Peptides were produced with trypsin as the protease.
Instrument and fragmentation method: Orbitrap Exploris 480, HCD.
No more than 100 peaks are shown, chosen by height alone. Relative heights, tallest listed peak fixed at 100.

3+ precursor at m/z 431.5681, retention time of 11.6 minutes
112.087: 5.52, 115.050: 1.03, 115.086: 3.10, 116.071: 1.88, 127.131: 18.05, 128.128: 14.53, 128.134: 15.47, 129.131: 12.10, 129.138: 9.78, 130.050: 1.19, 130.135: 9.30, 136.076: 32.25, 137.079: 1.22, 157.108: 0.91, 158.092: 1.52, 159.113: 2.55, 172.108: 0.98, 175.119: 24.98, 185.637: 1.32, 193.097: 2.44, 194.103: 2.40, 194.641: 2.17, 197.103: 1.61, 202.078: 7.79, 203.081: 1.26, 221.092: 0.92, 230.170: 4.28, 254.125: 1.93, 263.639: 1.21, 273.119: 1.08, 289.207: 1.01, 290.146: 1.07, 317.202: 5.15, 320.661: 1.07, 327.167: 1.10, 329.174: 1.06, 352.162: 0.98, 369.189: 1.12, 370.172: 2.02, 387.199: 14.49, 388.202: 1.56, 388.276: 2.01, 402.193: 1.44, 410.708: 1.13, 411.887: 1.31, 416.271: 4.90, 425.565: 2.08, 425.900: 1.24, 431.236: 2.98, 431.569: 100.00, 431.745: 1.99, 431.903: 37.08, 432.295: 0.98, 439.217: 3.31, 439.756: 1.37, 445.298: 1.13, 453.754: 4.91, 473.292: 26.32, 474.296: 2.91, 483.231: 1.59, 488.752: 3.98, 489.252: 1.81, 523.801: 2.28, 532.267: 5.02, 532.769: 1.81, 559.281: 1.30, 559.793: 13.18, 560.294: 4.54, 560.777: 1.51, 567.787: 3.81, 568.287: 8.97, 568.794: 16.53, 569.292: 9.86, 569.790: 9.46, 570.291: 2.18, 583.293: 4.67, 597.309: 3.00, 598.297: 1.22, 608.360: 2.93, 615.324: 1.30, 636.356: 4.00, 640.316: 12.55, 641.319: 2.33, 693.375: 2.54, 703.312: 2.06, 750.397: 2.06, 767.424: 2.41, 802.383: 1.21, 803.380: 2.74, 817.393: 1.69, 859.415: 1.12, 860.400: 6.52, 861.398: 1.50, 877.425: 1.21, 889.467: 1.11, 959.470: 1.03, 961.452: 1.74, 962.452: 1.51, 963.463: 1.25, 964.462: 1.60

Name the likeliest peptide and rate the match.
{"[+229.1629]-SVGYGGRPDR": "99%"}

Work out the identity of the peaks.
* 431.57 = precursor+++
* 431.90 = precursor+++ iso1
* 136.08 = imm Y
* 473.29 = b3+
* 175.12 = y1+
* 127.13 = reporter
* 128.13 = reporter
* 128.13 = reporter
* 387.20 = y3+
* 559.79 = b9++
* 640.32 = y6-NH3+
* 129.13 = reporter
* 129.14 = reporter
* 130.14 = reporter
* 860.40 = y8-NH3+
* 112.09 = imm R-NH3
* 317.20 = b1+
* 453.75 = b7++
* 416.27 = b2+
* 583.29 = y5-NH3+
* 560.29 = b9++ iso1
* 230.17 = tag ion
* 636.36 = b4+
* 488.75 = y9++
* 439.22 = y8++
* 608.36 = a4+
* 474.30 = b3+ iso1
* 803.38 = y7-NH3+
* 693.38 = b5+
* 193.10 = int GY-CO
* 194.10 = y3++
* 641.32 = y6-NH3+ iso1
* 425.57 = precursor-H2O+++
* 750.40 = b6+
* 370.17 = y3-NH3+
* 388.28 = a2+
* 489.25 = y9++ iso1
* 388.20 = y3+ iso1
* 158.09 = y1-NH3+
* 861.40 = y8-NH3+ iso1
* 402.19 = y7-NH3++
* 425.90 = precursor-H2O+++ iso1
* 137.08 = imm Y iso1
* 263.64 = y4-NH3++
* 877.43 = y8+
* 410.71 = y7++
* 445.30 = a3+
* 369.19 = y3-H2O+
* 859.42 = y8-H2O+
* 889.47 = b7-NH3+
* 273.12 = y2-NH3+
* 290.15 = y2+
* 320.66 = y6-NH3++
* 329.17 = y6++
* 115.05 = int GG
* 959.47 = y9-NH3+
* 289.21 = a1+
* 221.09 = int GY
* 157.11 = y1-H2O+

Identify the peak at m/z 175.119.
The ion observed at m/z 175.119 is y1+. It represents the last residue (R), charge 1+.

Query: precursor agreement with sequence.
Error -0.9 ppm vs. calculated m/z 431.5685.